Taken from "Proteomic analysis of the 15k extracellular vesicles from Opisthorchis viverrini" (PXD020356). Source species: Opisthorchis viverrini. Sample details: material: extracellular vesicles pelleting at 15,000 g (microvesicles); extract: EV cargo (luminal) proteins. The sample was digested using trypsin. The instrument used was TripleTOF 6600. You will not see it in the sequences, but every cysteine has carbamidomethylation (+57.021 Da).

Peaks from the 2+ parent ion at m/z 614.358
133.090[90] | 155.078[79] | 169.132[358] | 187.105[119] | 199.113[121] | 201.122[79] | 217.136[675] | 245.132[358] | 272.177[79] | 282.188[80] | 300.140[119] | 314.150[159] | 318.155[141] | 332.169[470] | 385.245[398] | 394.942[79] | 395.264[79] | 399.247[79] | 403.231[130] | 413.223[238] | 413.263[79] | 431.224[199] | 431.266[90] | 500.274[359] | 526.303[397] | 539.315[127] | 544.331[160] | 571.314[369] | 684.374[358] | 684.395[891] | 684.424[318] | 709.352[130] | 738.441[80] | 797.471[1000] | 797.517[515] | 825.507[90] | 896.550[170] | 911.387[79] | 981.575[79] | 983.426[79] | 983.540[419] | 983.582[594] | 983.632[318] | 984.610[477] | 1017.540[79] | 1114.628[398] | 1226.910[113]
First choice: IMSVILADLPR, 0.99
Elemental formula: C55H98N14O15S
Matched intensity: 56%
Bonds covered: 8 of 10
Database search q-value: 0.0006
Precursor neutral mass: 1226.701 Da
What each peak is:
m/z 187.105: int(SV)
m/z 217.136: a(2)
m/z 245.132: b(2)
m/z 272.177: y(2)
m/z 314.150: b(3)-H2O
m/z 332.169: b(3)
m/z 399.247: y(7)++
m/z 403.231: a(4)
m/z 413.223: b(4)-H2O
m/z 431.224: b(4)
m/z 500.274: y(4)
m/z 526.303: b(5)-H2O
m/z 571.314: y(5)
m/z 684.395: y(6)
m/z 797.471: y(7)
m/z 896.550: y(8)
m/z 983.582: y(9)
m/z 1114.628: y(10)